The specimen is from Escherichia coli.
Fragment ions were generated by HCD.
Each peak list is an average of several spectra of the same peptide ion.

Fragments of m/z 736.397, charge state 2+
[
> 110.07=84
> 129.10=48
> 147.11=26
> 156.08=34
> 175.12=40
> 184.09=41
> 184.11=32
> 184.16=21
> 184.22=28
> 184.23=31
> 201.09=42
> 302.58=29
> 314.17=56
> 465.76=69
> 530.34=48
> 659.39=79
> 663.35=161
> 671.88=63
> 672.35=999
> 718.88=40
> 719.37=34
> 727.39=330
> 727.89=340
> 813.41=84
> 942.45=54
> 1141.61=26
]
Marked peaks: 129.10 is y1-H2O | 147.11 is y1 | 201.09 is b2 | 314.17 is b3 | 465.76 is y8²⁺ | 530.34 is y5 | 659.39 is y6 | 663.35 is b12²⁺ | 671.88 is y12²⁺ | 727.39 is precursor-H2O²⁺ | 727.89 is precursor-NH3²⁺ | 813.41 is b7 | 942.45 is b8 | 1141.61 is y10-NH3
Top candidate: EAIVERDEVGARK
Probability: 99%
Modified residues: none | Calculated mass: 1470.7791 Da | Matched intensity: 50% | Organism: Escherichia coli | Residues whose order the peaks leave open: V4-E5, R6-D7, V9-R12